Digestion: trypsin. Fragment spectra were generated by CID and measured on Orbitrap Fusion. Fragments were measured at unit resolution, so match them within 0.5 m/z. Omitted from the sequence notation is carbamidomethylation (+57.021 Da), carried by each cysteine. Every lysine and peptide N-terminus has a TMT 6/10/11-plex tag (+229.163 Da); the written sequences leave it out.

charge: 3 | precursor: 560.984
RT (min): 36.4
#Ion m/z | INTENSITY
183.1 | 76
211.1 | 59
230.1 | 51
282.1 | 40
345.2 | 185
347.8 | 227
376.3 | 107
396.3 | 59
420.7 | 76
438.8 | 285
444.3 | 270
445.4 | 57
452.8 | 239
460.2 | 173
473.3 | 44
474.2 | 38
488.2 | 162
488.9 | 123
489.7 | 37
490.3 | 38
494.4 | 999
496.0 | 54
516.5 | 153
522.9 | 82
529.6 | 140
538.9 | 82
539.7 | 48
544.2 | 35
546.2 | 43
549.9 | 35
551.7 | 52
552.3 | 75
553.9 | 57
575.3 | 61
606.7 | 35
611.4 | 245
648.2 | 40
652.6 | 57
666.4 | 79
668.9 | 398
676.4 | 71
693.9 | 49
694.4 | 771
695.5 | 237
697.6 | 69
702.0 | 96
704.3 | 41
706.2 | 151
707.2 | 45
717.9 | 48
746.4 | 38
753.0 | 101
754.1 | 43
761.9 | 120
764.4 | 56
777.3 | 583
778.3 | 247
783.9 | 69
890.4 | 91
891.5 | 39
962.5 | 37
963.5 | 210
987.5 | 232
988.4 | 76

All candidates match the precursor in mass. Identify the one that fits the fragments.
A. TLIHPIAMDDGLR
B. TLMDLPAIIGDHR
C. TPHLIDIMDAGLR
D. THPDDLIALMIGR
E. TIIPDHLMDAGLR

A, which is TLIHPIAMDDGLR.

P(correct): 99%
Fragment assignments: 494.4 is y9 2+ | 694.4 is b4 | 777.3 is y7 | 668.9 is b10 2+ | 444.3 is b2 | 778.3 is y7 13C | 611.4 is b9 2+ | 452.8 is b6 2+ | 695.5 is b4 13C | 987.5 is y9 | 347.8 is b4 2+ | 345.2 is y3 | 460.2 is y4 | 488.2 is b7 2+ | 706.2 is y6 | 890.4 is y8 | 666.4 is a4 | 988.4 is y9 13C | 697.6 is b11 2+ | 575.3 is y5 | 396.3 is b5 2+ | 445.4 is b2 13C | 707.2 is y6 13C | 891.5 is y8 13C